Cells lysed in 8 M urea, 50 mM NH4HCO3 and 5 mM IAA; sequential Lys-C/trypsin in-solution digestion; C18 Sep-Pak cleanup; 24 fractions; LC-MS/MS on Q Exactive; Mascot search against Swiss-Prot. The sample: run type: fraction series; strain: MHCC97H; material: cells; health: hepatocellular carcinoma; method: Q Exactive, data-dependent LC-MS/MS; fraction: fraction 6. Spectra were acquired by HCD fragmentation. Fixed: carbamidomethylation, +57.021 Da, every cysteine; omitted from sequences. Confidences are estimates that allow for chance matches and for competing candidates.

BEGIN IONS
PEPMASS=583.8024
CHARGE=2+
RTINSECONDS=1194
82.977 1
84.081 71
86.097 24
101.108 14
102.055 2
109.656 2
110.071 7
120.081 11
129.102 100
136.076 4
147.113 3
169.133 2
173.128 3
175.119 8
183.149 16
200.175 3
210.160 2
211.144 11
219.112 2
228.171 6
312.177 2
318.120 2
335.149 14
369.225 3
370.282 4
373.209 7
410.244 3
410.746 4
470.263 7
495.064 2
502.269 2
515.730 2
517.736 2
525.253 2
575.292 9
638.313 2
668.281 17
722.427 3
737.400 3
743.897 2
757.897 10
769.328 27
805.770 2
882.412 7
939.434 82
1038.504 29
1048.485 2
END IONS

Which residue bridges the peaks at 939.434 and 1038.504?
Subtraction gives 99.070, which matches the residue mass of valine (V) (99.068).

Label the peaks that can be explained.
y1 at 175.119, y2 at 335.149, y5 at 668.281, y6 at 769.328, y7 at 882.412, y8 at 939.434, y9 at 1038.504, b2 at 228.171, y2-NH3 at 318.120, b2-H2O at 210.160, b2-NH3 at 211.144, a1 at 101.108, a2 at 200.175, precursor-NH3++ at 575.292, imm(K-NH3) at 84.081, imm(L/I) at 86.097, imm(E) at 102.055, imm(F) at 120.081

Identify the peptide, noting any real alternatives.
KVGLTGFECR (prob. 99%)